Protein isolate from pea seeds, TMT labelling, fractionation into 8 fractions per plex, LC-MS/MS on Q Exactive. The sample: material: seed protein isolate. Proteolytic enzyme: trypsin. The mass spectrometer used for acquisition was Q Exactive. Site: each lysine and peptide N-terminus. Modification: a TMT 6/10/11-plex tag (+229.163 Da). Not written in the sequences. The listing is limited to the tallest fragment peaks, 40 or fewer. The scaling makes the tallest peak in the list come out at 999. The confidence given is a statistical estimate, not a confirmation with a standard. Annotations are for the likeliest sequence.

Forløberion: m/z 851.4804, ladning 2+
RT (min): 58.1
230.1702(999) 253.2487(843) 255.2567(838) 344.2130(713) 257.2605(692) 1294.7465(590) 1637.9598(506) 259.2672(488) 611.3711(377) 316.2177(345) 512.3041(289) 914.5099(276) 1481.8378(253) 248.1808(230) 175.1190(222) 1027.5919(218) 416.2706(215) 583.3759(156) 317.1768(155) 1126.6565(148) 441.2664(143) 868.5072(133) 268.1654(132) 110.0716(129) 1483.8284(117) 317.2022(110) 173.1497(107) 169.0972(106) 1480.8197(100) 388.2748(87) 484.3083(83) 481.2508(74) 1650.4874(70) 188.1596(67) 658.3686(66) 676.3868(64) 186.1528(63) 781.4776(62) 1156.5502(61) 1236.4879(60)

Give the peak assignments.
y1 +R (175.1190), b1 +N (344.2130), b2 +P (441.2664), b3 +A (512.3041), b4 +V (611.3711), b6 +LG (781.4776), b7 +S (868.5072), y10-CH4SO (914.5099), y11-CH4SO (1027.5919), y12-CH4SO (1126.6565), y14-CH4SO (1294.7465), a1 (316.2177), a3 (484.3083), a4 (583.3759), internal PAV (268.1654), intact tag (230.1702)

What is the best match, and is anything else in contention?
NPAVLGSIAGSAIM(+15.99)R, 99%

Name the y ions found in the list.
y1.

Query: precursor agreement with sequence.
Since the calculated m/z is 851.4796, the error works out to +0.9 ppm.

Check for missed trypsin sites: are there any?
The peptide contains none.